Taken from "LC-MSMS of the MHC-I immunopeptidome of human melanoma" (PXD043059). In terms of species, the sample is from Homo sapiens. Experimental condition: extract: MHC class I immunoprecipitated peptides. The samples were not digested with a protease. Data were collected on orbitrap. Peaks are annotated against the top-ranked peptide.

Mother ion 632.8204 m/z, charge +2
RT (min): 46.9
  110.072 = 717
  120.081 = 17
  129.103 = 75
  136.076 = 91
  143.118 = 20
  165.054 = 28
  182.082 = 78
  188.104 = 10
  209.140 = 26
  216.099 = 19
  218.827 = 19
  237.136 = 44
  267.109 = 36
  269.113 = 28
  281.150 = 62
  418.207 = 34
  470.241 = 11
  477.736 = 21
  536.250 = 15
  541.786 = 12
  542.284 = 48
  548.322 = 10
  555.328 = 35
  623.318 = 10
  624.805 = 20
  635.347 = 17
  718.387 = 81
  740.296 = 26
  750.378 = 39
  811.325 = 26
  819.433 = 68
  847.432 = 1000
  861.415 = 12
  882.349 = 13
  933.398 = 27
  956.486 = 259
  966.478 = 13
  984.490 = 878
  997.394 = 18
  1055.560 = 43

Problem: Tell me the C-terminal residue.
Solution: Tyrosine [Y].

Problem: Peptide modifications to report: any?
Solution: None.

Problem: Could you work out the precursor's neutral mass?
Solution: Computed: 1263.626 Da. Method: (m/z − 1.00728) × 2.

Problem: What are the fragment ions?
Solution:
| m/z | ion |
|---|---|
| 182.082 | y1 +Y |
| 281.150 | y2 +V |
| 418.207 | y3 +H |
| 555.328 | b5 |
| 718.387 | b6 +Y |
| 847.432 | b7 +E |
| 984.490 | b8 +H |
| 542.284 | b9++ +V |
| 966.478 | b8-H2O |
| 143.118 | a2 |
| 819.433 | a7 |
| 209.140 | int(HV-CO) |
| 237.136 | int(HV) |
| 267.109 | int(EH) |
| 110.072 | imm. H |
| 136.076 | imm. Y |

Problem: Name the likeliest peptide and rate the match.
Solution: AVREVYEHVY
Confidence in the match: 0.99
Also possible: none

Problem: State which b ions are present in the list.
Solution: b5, b6, b7, b8 and b9.

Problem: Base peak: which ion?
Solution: The peak at m/z 847.432 is the ion b7, which here means the first 7 residues (AVREVYE), charge 1+.